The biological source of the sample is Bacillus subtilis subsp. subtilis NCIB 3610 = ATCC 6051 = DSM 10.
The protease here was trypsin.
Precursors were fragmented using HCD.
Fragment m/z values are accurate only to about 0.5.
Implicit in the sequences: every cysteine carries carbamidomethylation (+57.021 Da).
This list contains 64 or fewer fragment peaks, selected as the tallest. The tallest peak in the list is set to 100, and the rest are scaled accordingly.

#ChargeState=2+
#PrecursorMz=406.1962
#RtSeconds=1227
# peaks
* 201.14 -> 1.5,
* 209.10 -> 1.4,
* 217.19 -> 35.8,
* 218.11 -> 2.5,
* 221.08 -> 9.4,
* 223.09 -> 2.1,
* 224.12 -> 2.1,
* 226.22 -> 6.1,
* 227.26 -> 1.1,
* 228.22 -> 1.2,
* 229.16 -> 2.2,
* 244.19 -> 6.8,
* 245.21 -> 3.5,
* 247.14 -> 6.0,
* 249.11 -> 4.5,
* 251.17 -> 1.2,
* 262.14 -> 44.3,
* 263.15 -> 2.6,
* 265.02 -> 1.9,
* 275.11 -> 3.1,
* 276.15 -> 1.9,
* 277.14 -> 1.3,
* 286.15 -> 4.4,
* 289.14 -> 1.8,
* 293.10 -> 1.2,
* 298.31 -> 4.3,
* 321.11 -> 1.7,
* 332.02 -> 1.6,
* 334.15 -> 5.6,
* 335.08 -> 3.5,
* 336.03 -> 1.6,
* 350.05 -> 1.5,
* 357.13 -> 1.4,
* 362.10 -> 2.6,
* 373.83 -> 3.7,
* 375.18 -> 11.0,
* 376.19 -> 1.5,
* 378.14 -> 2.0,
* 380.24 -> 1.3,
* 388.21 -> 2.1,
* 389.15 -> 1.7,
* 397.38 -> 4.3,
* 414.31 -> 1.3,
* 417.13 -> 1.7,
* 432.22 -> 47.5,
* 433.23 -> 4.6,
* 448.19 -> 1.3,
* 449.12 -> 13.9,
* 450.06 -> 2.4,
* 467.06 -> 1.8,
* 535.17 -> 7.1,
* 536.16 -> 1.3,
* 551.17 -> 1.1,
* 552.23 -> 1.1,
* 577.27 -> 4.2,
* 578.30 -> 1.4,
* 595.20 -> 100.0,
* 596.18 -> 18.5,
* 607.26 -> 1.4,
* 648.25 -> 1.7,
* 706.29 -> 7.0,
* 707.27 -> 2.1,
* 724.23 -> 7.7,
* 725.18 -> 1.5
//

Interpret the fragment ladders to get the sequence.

Precursor record: m/z 406.1962 | charge 2+ | neutral mass 810.378 Da.

Stepping through the y ions from the C-terminus, beginning from water plus a proton (19.018):
y2 262.14: +243.12 = a gap that could be D + K/Q, or E + N, or G + W, or R + S
y3 375.18: +113.04 = L/I
y4 432.22: +57.04 = G
y5 595.20: +162.98 = Y
y6 724.23: +129.03 = E
Interval from the last y ion to the full peptide (MH+): 87.16 = S

These singly charged ions give only part of the sequence: SEYGL<243.12>. L = Leu or Ile.

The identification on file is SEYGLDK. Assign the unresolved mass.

- DK: calculated 243.122, observed 243.12
Total: 810.376 Da calculated, 810.378 Da from the precursor.

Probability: 0.99
Fragment matches:
- y2, 262.14
- y3, 375.18
- y4, 432.22
- y5, 595.20
- y6, 724.23
- b2, 217.19
- y2-H2O, 244.19
- y5-H2O, 577.27
- y6-H2O, 706.29
- b3-H2O, 362.10
- y3 isotope, 376.19
- y4 isotope, 433.23
- y5-H2O isotope, 578.30
- y5 isotope, 596.18
- y6 isotope, 725.18